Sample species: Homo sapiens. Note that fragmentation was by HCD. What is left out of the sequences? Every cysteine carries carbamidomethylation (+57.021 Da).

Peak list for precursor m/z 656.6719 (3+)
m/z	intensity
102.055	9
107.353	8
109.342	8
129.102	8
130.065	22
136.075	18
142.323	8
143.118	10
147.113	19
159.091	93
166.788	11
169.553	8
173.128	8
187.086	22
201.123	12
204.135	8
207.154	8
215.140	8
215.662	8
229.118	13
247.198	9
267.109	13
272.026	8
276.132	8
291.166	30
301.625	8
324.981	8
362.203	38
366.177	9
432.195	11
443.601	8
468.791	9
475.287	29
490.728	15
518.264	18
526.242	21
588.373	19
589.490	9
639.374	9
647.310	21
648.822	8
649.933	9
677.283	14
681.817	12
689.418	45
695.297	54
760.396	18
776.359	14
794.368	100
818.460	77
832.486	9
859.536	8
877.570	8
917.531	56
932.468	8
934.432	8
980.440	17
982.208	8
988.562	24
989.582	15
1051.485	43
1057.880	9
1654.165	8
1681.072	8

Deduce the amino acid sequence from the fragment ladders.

The neutral mass of the precursor (m/z 656.6719, 3+) is 1966.994 Da.

Starting from water plus a proton (19.018), the y series reads from the C-terminus:
y1 147.113: +128.095 = K
y2 204.135: +57.022 = G
y3 291.166: +87.031 = S
y4 362.203: +71.037 = A
y5 475.287: +113.084 = L/I
y6 588.373: +113.086 = L/I
y7 689.418: +101.045 = T
y8 818.460: +129.042 = E
y9 917.531: +99.071 = V
y10 988.562: +71.031 = A
From the last y ion to the whole peptide (MH+): 979.44 = a stretch that the mass alone does not identify

b series, reading in from the N-terminus, initial value a proton (1.007):
b2 267.109: +266.102 = a gap that could be E + H
b3 366.177: +99.068 = V
b? 695.297: +329.120 = a stretch that the mass alone does not identify
b? 794.368: +99.071 = V
b? 980.440: +186.072 = W
b? 1051.485: +71.045 = A

Partial sequence: (266.102 Da)V(329.120 Da)VWAVETLLASGK. Mass does not tell L from I, so L stands for either.

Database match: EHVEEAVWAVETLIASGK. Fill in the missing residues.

EH weighs 266.102, for the gap of 266.102.
EEA weighs 329.122, for the gap of 329.120.
Total: 1967.000 Da calculated, 1966.994 Da from the precursor.

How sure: firm
Explained peaks: 147.113 (y1); 204.135 (y2); 291.166 (y3); 362.203 (y4); 475.287 (y5); 588.373 (y6); 689.418 (y7); 818.460 (y8); 917.531 (y9); 988.562 (y10); 267.109 (b2); 366.177 (b3); 695.297 (b6); 794.368 (b7); 980.440 (b8); 490.728 (b8^2); 1051.485 (b9); 526.242 (b9^2); 129.102 (y1-H2O); 677.283 (b6-H2O); 776.359 (b7-H2O); 681.817 (b12-H2O^2); 102.055 (a1); 201.123 (internal-VE-CO); 215.140 (internal-TL); 229.118 (internal-VE); 159.091 (imm. W)